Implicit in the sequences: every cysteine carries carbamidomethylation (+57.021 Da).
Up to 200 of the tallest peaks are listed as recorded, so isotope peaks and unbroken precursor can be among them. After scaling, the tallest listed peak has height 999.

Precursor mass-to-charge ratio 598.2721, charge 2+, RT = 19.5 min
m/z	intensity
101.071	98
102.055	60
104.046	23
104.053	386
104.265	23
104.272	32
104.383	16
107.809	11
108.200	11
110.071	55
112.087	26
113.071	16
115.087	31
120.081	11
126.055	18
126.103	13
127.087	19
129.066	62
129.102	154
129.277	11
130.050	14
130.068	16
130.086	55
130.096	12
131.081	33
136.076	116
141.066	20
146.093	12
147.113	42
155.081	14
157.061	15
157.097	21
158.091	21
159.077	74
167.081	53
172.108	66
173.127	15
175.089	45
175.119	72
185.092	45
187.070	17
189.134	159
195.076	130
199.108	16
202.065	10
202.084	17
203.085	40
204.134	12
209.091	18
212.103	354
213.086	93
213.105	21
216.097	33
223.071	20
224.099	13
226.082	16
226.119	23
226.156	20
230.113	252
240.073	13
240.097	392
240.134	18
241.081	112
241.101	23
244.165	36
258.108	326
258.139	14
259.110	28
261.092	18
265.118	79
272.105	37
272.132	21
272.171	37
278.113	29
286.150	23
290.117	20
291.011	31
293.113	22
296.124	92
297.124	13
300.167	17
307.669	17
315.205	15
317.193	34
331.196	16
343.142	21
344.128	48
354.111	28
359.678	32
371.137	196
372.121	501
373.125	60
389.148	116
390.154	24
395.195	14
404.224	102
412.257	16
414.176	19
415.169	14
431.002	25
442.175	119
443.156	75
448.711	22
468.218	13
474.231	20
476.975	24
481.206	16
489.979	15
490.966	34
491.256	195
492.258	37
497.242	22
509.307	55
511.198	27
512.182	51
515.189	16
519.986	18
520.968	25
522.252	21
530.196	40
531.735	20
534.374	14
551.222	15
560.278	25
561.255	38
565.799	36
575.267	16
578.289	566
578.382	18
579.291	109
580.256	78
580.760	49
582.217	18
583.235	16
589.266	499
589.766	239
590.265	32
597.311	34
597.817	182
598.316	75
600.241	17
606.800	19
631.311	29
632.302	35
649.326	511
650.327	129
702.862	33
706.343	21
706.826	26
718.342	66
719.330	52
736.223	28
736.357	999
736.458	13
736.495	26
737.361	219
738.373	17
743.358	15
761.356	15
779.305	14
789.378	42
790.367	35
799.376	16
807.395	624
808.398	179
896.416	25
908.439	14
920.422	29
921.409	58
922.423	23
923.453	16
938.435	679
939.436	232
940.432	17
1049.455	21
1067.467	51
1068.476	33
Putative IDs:
- QEMASASSSQR[Methyl] | very likely
Modifications: methylation on R11; Error: -0.2 ppm; Observed mass: 1194.530 Da
Ions assigned: [(101.071, "a1+"), (102.055, "Imm-E"), (104.053, "Imm-M"), (131.081, "int(AS-CO)"), (141.066, "int(AS-H2O)"), (159.077, "int(AS)"), (172.108, "y1-NH3+"), (175.089, "int(MA-CO)"), (189.134, "y1+"), (203.085, "int(MA)"), (216.097, "int(SQ)"), (230.113, "a2+"), (240.097, "b2-H2O+"), (241.081, "b2-NH3+"), (241.101, "b2-H2O+ M+1"), (258.108, "b2+"), (259.110, "b2+ M+1"), (261.092, "int(EM)"), (272.105, "int(MAS-H2O)"), (290.117, "int(MAS)"), (300.167, "y2-NH3+"), (317.193, "y2+"), (359.678, "y7-H2O++"), (371.137, "b3-H2O+"), (372.121, "b3-NH3+"), (373.125, "b3-NH3+ M+1"), (389.148, "b3+"), (390.154, "b3+ M+1"), (395.195, "y8-H2O++"), (404.224, "y3+"), (442.175, "b4-H2O+"), (443.156, "b4-NH3+"), (474.231, "y4-NH3+"), (491.256, "y4+"), (492.258, "y4+ M+1"), (530.196, "b5-NH3+"), (560.278, "y5-H2O+"), (578.289, "y5+"), (579.291, "y5+ M+1"), (589.266, "prec-H2O++"), (589.766, "prec-H2O++ M+1"), (590.265, "prec-H2O++ M+2"), (600.241, "b6-H2O+"), (631.311, "y6-H2O+"), (632.302, "y6-NH3+"), (649.326, "y6+"), (650.327, "y6+ M+1"), (718.342, "y7-H2O+"), (719.330, "y7-NH3+"), (736.357, "y7+"), (737.361, "y7+ M+1"), (789.378, "y8-H2O+"), (790.367, "y8-NH3+"), (807.395, "y8+"), (808.398, "y8+ M+1"), (920.422, "y9-H2O+"), (921.409, "y9-NH3+"), (938.435, "y9+"), (939.436, "y9+ M+1"), (940.432, "y9+ M+2")]

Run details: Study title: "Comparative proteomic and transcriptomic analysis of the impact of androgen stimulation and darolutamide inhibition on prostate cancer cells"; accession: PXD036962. Material from Homo sapiens was analysed. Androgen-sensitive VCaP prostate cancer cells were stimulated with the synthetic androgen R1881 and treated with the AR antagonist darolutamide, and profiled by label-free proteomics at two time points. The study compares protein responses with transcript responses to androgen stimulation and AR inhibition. Proteins were cut into peptides with trypsin. Spectra from Q Exactive Plus, fragmentation method HCD.